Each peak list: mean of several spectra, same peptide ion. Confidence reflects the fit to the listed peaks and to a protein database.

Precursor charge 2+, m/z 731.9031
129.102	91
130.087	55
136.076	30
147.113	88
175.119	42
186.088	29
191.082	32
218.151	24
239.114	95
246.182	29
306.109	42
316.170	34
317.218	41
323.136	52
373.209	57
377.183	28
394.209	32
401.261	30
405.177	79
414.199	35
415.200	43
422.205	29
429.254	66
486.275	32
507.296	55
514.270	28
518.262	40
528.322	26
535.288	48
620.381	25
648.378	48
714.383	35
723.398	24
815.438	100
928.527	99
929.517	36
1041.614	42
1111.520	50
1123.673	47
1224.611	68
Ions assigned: 147.11 y1, 246.18 y2, 317.22 y3, 815.44 y8, 928.53 y9, 1041.61 y10, 323.14 b3, 422.21 b4, 535.29 b5, 648.38 b6, 129.10 y1-H2O, 130.09 y1-NH3, 1123.67 y11-NH3, 306.11 b3-NH3, 405.18 b4-NH3, 518.26 b5-NH3, 394.21 a4, 507.30 a5, 620.38 a6, 723.40 p-NH3²⁺, 186.09 internal AN, 929.52 y9+i
Top candidate: KGDVIIGANQQAVK and a sodium ion in place of a proton (+21.982 Da), position not fixed by the fragments
Match confidence: 0.99
Protein match: Periplasmic serine endoprotease DegP (degP, P0C0V0)

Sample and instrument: The sample originates from Escherichia coli. Fragmentation was done with HCD.